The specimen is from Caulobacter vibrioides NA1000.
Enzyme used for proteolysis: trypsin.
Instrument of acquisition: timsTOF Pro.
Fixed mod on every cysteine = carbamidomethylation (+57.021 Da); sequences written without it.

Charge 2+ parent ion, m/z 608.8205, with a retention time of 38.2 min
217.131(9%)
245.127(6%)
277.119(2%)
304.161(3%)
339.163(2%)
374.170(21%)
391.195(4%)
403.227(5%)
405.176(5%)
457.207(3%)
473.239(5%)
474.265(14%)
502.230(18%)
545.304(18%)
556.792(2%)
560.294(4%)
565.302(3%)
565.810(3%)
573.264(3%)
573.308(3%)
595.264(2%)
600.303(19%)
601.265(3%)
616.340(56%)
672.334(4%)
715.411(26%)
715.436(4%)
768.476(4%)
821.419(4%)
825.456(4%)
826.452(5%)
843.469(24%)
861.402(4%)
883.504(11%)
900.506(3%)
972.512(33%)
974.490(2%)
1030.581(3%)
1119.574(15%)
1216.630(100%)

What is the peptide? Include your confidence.
1. PFEQVAAAVER	near certain

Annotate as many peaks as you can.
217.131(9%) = a2
245.127(6%) = b2
277.119(2%) = internal FE
304.161(3%) = y2
339.163(2%) = none
374.170(21%) = b3
391.195(4%) = none
403.227(5%) = y3
405.176(5%) = internal FEQ
457.207(3%) = none
473.239(5%) = none
474.265(14%) = y4
502.230(18%) = b4
545.304(18%) = y5
556.792(2%) = none
560.294(4%) = y10^2
565.302(3%) = none
565.810(3%) = none
573.264(3%) = none
573.308(3%) = none
595.264(2%) = none
600.303(19%) = precursor-NH3^2
601.265(3%) = none
616.340(56%) = y6
672.334(4%) = b6
715.411(26%) = y7
715.436(4%) = none
768.476(4%) = none
821.419(4%) = none
825.456(4%) = y8-H2O
826.452(5%) = y8-NH3
843.469(24%) = y8
861.402(4%) = none
883.504(11%) = none
900.506(3%) = none
972.512(33%) = y9
974.490(2%) = none
1030.581(3%) = none
1119.574(15%) = y10
1216.630(100%) = precursor

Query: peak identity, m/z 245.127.
At m/z 245.127: b2, corresponding to the first 2 residues (PF), charge 1+.

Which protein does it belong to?
Coproporphyrinogen-III oxidase (hemN, A0A0H3C9G8), residues 187 to 197.

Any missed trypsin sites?
Zero.